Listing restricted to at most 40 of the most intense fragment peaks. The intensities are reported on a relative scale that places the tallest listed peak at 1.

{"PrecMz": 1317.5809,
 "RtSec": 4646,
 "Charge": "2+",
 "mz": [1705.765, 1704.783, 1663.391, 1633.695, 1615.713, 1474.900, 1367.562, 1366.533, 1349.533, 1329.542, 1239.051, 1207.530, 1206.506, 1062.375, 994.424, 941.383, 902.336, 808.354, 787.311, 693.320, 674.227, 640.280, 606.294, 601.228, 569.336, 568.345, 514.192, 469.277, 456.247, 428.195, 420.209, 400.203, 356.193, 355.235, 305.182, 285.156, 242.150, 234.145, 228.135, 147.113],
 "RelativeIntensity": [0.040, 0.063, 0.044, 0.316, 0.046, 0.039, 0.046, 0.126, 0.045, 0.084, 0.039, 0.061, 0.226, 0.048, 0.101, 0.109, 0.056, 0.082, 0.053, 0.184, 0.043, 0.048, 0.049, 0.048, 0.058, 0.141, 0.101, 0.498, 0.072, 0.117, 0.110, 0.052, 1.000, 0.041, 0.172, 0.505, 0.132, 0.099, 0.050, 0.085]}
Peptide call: [+43.0058]-ALGALVDSC[+57.0215]APGLC[+57.0215]PDWDSWDASK 99%
Modified residues: carbamylation on the N-terminus, carbamidomethylation on C9 and carbamidomethylation on C14
Theoretical neutral mass: 2633.1526 Da
Mass error: -2.0 ppm
Intensity explained: 81%
Protein match: Filamin-A (FLNA, P21333)
Location: 197-220
Order taken from the database: A1-L2, D7-A10, P11-L13, P15-D16
Labelled peaks: y1 +K (147.113); y2 +S (234.145); y3 +A (305.182); y4 +D (420.209); y5 +W (606.294); y6 +S (693.320); y7 +D (808.354); y8 +W (994.424); y10 +PD (1206.506); y11 +C[+57.0215] (1366.533); y14 +PGL (1633.695); b2 +[+43.0058]-AL (228.135); b3 +G (285.156); b4 +A (356.193); b5 +L (469.277); b6 +V (568.345); internal LGA (242.150); internal LGAL (355.235); internal PGLC[+57.0215] (428.195); internal PDWD (514.192); internal PDWDS (601.228); internal PGLC[+57.0215]PD (640.280)

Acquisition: Sample from Homo sapiens. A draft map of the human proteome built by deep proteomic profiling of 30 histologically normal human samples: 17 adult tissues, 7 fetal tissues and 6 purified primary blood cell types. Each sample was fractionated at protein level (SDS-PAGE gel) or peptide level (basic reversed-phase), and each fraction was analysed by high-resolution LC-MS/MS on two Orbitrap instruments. The sample: clinical group: histologically normal; time: adult; material: monocytes; extract: basic reversed-phase peptide fractionation; method: basic reversed-phase fractionation, LTQ Orbitrap Elite; fraction: 24. Digestion was done with trypsin. Which fragmentation method? HCD.